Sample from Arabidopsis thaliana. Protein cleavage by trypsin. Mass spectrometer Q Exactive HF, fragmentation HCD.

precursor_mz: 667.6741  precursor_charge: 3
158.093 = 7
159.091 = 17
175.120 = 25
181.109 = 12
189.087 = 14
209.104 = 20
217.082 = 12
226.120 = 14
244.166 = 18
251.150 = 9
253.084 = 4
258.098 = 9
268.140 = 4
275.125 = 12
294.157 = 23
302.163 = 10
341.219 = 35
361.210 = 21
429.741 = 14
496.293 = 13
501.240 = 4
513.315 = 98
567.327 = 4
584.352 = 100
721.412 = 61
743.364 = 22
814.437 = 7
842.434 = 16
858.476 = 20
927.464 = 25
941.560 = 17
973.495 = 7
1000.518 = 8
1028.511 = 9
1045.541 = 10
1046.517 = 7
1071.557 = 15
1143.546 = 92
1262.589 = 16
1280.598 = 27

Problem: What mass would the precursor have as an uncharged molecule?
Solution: It comes to 2000.000 Da, via (m/z − 1.00728) × 3.

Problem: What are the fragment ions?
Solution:
158.093  y1-NH3+
159.091  imm. W
175.120  y1+
181.109  internal HA-CO
189.087  a2+
209.104  internal HA
217.082  b2+
226.120  internal PQ
275.125  internal HH
361.210  y6++
429.741  y7++
496.293  y4-NH3+
501.240  b5+
513.315  y4+
567.327  y5-NH3+
584.352  y5+
721.412  y6+
743.364  b7+
842.434  b8+
858.476  y7+
973.495  y8+
1000.518  a9+
1028.511  b9+
1143.546  b10+
1262.589  b11-H2O+
1280.598  b11+

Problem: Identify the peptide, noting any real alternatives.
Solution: SEAGRIEVWDHHAPQLR
How sure: almost certain

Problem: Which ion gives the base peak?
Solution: mz=584.352; ion=y5+; description=the last 5 residues (APQLR), charge 1+

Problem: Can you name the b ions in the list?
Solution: b2, b5, b7, b8, b9, b10 and b11.